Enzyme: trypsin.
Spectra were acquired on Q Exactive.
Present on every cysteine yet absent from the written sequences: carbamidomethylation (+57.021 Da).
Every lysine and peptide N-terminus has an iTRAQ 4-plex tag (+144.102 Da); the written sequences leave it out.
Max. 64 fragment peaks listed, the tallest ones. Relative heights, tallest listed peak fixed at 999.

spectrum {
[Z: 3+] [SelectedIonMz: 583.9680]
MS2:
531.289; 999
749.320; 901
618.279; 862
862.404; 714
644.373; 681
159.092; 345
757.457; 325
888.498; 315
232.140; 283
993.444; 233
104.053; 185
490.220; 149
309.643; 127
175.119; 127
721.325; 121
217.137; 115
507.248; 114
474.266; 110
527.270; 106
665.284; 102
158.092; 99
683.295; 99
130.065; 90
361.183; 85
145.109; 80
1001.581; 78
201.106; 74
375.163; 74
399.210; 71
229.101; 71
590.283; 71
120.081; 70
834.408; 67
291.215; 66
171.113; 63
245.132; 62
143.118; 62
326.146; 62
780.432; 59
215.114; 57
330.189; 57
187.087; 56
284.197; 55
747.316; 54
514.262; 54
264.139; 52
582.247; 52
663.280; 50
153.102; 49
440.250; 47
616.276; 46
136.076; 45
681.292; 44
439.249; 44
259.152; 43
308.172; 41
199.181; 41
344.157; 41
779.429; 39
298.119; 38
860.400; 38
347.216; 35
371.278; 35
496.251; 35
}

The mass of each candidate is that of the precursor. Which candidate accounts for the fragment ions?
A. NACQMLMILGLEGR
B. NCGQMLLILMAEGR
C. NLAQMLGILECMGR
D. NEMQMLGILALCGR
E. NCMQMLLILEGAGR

Answer A: NACQMLMILGLEGR. Matched b and y ions: 16 for A, 4 for B, 4 for C, 3 for D and 3 for E.

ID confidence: almost certain
Fragment annotation: 175.119 y(1); 232.140 y(2); 361.183 y(3); 474.266 y(4); 531.289 y(5); 644.373 y(6); 757.457 y(7); 888.498 y(8); 1001.581 y(9); 259.152 b(1); 330.189 b(2); 490.220 b(3); 618.279 b(4); 749.320 b(5); 862.404 b(6); 993.444 b(7); 158.092 y(1)-17; 215.114 y(2)-17; 344.157 y(3)-17; 514.262 y(5)-17; 590.283 a(4); 721.325 a(5); 834.408 a(6); 143.118 int(LG-28); 171.113 int(LG); 217.137 int(ML-28); 245.132 int(ML); 284.197 int(ILG); 104.053 Imm-M; 145.109 tag ion